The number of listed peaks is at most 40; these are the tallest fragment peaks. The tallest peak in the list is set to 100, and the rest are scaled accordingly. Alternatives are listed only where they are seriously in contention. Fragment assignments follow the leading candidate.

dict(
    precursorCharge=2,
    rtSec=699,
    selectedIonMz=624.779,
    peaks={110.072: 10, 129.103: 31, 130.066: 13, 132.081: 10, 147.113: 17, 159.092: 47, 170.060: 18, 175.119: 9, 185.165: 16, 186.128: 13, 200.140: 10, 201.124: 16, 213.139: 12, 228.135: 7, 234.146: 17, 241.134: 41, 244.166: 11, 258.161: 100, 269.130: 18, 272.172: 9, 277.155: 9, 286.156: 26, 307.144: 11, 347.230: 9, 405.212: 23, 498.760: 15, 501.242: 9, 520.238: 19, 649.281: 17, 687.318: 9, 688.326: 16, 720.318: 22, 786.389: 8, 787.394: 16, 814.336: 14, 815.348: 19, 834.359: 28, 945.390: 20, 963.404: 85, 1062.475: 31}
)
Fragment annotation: 129.103 y1-H2O, 147.113 y1, 159.092 immonium W, 234.146 y2, 258.161 a2, 286.156 b2, 405.212 y4, 520.238 y5, 649.281 y6, 720.318 y7, 834.359 y8, 945.390 y9-H2O, 963.404 y9, 1062.475 y10
Candidate peptides: {"WVENAEDGNSK": "99%"}
Mods: none
Formula: C52H77N15O21
Intensity explained: 58%
From protein: Serine incorporator 2 (serinc2, Q1LXL6)
Protein's organism: Danio rerio
Order taken from the database: G8-N9

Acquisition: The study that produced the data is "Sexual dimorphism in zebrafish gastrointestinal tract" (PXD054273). Material from Danio rerio was analysed. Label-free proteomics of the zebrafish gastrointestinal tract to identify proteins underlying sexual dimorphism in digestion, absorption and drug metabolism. Sample conditions: material: gastrointestinal tract. Digestion of the proteins employed trypsin. These are HCD spectra acquired on Q Exactive HF.